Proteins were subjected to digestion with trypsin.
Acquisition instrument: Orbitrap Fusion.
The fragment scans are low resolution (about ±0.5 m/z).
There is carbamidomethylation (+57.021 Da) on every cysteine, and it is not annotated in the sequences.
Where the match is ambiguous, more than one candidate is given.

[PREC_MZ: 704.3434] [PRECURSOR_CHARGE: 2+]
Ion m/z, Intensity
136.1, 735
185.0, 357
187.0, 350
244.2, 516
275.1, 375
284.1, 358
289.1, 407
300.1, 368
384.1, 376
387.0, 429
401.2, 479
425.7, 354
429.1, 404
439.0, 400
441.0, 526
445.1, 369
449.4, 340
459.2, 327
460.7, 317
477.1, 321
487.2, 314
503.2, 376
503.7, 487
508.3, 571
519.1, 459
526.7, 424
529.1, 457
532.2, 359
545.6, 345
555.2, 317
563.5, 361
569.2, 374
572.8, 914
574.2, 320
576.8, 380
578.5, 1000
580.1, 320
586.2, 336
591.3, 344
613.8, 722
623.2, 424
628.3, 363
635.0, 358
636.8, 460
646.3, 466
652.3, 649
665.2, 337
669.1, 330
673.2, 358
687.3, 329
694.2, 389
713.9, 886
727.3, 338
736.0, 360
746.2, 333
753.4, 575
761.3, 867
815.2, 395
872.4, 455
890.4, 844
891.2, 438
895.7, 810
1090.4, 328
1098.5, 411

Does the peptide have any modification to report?
No modifications to list.

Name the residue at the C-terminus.
K = lysine.

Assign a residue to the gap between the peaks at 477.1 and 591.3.
The peaks are 114.2 apart, matching asparagine (N) with residue mass 114.0.

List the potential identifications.
VSMTVEGINNSEK (confidence 0.99)

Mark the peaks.
761.3	y7
890.4	y8
401.2	b4-H2O
891.2	y8+i
300.1	b3-H2O
187.0	b2
591.3	y5
1090.4	y10
477.1	y4

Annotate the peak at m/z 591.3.
Identity of m/z 591.3: y5 - the last 5 residues (NNSEK), charge 1+.

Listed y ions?
y4, y5, y7, y8 and y10.

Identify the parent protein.
KAP NTPase domain-containing protein (Tery_3840, Q10XZ2), residues 87 to 99.

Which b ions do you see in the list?
b2.